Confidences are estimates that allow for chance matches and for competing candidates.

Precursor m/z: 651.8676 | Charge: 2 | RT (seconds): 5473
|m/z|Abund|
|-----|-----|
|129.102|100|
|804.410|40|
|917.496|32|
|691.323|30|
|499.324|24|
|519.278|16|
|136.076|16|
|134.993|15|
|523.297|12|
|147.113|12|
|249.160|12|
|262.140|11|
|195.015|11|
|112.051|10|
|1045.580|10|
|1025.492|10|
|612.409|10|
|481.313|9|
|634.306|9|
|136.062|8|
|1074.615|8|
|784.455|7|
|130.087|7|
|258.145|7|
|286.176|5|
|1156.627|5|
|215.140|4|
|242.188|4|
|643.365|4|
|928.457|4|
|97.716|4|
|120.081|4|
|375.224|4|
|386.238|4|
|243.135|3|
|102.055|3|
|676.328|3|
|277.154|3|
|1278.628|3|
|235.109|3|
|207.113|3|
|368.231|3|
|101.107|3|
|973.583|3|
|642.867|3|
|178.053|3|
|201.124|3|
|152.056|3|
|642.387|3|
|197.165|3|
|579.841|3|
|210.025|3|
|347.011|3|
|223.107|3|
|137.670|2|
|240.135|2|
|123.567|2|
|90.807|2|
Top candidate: SGIKILGN(+0.98)GSLDK 99%
PTMs: deamidation on N8; Molecular formula: C56H99N15O20; Bonds covered: 10 of 12; Source protein: Large ribosomal subunit protein uL15 (rplO, P0A0F5); Taxon: Staphylococcus aureus
Peak annotations: y1 +K at 147.113, y2 +D at 262.140, y3 +L at 375.224, y5 +GS at 519.278, y6 +N(+0.98) at 634.306, y7 +G at 691.323, y8 +L at 804.410, y9 +I at 917.496, y10^2 +K at 523.297, y11^2 +I at 579.841, b3 +SGI at 258.145, b4 +K at 386.238, b5 +I at 499.324, b6 +L at 612.409, b8 +GN(+0.98) at 784.455, b12 at 1156.627, y1-H2O at 129.102, y1-NH3 at 130.087, b3-H2O at 240.135, b4-H2O at 368.231, b5-H2O at 481.313, precursor-H2O^2 at 642.867, SL internal at 201.124, IK internal at 242.188, Imm-K at 101.107, precursor-H2O^2 isotope at 643.365

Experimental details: Taxonomy: Staphylococcus aureus. Cytoplasmic protein extracts from cells grown 6 h, trypsin digestion, label-free spectral count nanoLC-MS/MS (TripleTOF 5600 or Q Exactive), in triplicate. Experimental condition: material: cytoplasmic proteins; method: label-free nanoLC-MS/MS. Digestion of the proteins employed trypsin.